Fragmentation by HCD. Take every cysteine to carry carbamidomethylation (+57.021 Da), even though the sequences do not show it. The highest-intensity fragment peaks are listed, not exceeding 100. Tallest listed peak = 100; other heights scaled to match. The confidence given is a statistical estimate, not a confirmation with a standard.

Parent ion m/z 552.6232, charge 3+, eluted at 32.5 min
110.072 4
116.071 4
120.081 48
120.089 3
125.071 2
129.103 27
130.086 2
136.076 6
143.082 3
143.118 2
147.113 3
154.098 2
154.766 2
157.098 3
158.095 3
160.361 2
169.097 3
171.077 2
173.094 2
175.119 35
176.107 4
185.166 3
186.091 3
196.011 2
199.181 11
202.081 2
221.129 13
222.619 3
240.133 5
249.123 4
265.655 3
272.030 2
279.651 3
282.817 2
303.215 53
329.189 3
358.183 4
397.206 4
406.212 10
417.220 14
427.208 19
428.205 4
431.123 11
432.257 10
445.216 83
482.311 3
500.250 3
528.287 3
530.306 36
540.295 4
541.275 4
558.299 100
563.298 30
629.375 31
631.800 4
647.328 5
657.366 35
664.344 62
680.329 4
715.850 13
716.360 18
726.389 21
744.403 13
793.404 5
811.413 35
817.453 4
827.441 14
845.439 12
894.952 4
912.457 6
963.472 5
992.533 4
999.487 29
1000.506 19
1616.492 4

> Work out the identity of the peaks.
y1+ (175.12), y2+ (303.22), y3+ (432.26), y4+ (563.30), y5+ (664.34), y6+ (811.41), y6++ (406.21), y7+ (912.46), y8+ (999.49), y8++ (500.25), b3+ (358.18), b4+ (445.22), b5+ (558.30), b5++ (279.65), b6+ (657.37), b6++ (329.19), b7+ (744.40), b8+ (845.44), y1-NH3+ (158.10), y6-H2O+ (793.40), y6-H2O++ (397.21), b4-H2O+ (427.21), b5-H2O+ (540.30), b5-NH3+ (541.28), b7-H2O+ (726.39), b8-H2O+ (827.44), a4+ (417.22), a5+ (530.31), a6+ (629.38), a8+ (817.45), int(SN) (202.08), int(TF-CO) (221.13), int(TF) (249.12), immonium F (120.08)

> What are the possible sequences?
RSNSLVSTFTMEKR
Confidence: 0.99
Competing matches: none found

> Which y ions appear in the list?
y1, y2, y3, y4, y5, y6, y7 and y8.